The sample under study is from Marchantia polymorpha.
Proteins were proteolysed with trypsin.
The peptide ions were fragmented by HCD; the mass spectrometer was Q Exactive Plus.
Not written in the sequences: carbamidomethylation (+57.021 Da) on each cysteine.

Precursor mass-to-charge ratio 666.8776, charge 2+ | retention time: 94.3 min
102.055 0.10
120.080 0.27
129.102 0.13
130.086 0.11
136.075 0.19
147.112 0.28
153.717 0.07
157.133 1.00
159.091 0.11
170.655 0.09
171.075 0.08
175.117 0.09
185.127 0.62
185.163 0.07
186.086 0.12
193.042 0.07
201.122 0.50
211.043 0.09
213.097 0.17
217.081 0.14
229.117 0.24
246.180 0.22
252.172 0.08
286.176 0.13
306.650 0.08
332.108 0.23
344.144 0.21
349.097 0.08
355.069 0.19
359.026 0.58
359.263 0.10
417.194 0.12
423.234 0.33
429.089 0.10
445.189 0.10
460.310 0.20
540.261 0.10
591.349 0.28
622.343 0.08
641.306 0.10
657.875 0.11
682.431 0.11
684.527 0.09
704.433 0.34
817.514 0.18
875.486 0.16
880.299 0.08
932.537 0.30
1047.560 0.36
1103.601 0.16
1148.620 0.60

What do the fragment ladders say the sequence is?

Precursor: m/z 666.8776; charge: 2+; neutral mass: 1331.741 Da.

y-ion series, C-terminus onward, starting at 19.018 (water plus a proton):
y1 147.112: +128.094 = K
y2 246.180: +99.068 = V
y3 359.263: +113.083 = L/I
y4 460.310: +101.047 = T
y5 591.349: +131.039 = M
y6 704.433: +113.084 = L/I
y7 817.514: +113.081 = L/I
y8 932.537: +115.023 = D
y9 1047.560: +115.023 = D
y10 1148.620: +101.060 = T
MH+ minus the last y ion: 184.13 = a gap that may be A + L/I (this step gives no order)

Here is the b series, read from the N-terminus and starting from a proton (1.007):
b2 185.127: +184.120 = a gap that may be A + L/I (this step gives no order)
b3 286.176: +101.049 = T

Result: <gap 184.120>TDDLLMTLVK, incomplete where a mass is shown. Each L may be isoleucine.

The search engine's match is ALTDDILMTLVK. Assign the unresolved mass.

184.120: AL, 184.121 by calculation
The whole peptide comes to 1331.737 Da, against 1331.741 measured.

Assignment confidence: 0.99
Fragment ions: y1 = 147.112, y2 = 246.180, y3 = 359.263, y4 = 460.310, y5 = 591.349, y6 = 704.433, y7 = 817.514, y8 = 932.537, y9 = 1047.560, y10 = 1148.620, b2 = 185.127, b3 = 286.176, y1-H2O = 129.102, y1-NH3 = 130.086, y11-H2O++ = 622.343, a2 = 157.133, internal DI-CO = 201.122, internal TD = 217.081, internal DI = 229.117, internal TDD = 332.108, internal DDI = 344.144, internal LTDD = 445.189